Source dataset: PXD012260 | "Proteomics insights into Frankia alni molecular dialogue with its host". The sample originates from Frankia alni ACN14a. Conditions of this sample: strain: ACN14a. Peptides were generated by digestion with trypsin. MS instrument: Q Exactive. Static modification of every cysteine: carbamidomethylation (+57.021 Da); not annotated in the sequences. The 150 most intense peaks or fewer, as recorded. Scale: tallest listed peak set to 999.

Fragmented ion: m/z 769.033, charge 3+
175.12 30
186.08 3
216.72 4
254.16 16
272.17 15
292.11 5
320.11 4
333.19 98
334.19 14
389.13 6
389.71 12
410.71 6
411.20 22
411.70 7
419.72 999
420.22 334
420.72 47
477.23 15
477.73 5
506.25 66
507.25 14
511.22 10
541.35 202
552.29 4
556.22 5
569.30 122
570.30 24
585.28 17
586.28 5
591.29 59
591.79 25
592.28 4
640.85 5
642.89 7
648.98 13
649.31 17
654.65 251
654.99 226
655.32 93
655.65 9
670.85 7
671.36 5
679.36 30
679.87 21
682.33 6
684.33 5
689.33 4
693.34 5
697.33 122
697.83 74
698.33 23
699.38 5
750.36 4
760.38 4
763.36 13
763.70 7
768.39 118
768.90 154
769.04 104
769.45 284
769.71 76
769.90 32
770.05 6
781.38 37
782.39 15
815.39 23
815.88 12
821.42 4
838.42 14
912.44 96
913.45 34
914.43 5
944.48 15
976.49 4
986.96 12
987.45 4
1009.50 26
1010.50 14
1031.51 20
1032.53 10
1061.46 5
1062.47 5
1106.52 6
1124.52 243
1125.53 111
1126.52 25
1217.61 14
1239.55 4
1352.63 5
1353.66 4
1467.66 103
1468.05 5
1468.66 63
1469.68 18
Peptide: LDDPRLSDPDLDDPRHDTGR
Estimated confidence: probable, 90%
Close rivals: none found
Formula: C94H149N31O37; Matched intensity: 71%; Taxon: Frankia alni; Measured neutral mass: 2304.077 Da
Peak assignments: y7++ = 419.72, y7++ 13C = 420.22, y17+++ = 654.65, b10+ = 1124.52, y17+++ 13C = 654.99, y12++ = 697.33, int(PRLSD) = 569.30, b10+ 13C = 1125.53, b13+ = 1467.66, y3+ = 333.19, b8+ = 912.44, y17+++ 13C2 = 655.32, y12++ 13C = 697.83, int(DPRH) = 506.25, b13+ 13C = 1468.66, y10++ = 591.29, y7++ 13C2 = 420.72, b8+ 13C = 913.45, y1+ = 175.12, b9+ = 1009.50, y10++ 13C = 591.79, int(PRLSD) 13C = 570.30, y12++ 13C2 = 698.33, y7-NH3++ = 411.20, y5+ = 585.28, int(PR) = 254.16, y8++ = 477.23, y7+ = 838.42, int(DPRH) 13C = 507.25, y3+ 13C = 334.19, b9+ 13C = 1010.50, prec-NH3+++ = 763.36, b17++ = 986.96, prec-NH3+++ 13C = 763.70, y7-NH3++ 13C = 411.70, y7-H2O++ = 410.71, b10-H2O+ = 1106.52, b12+ = 1352.63, y5+ 13C = 586.28, y8++ 13C = 477.73, int(PDLDD) = 556.22, b17++ 13C = 987.45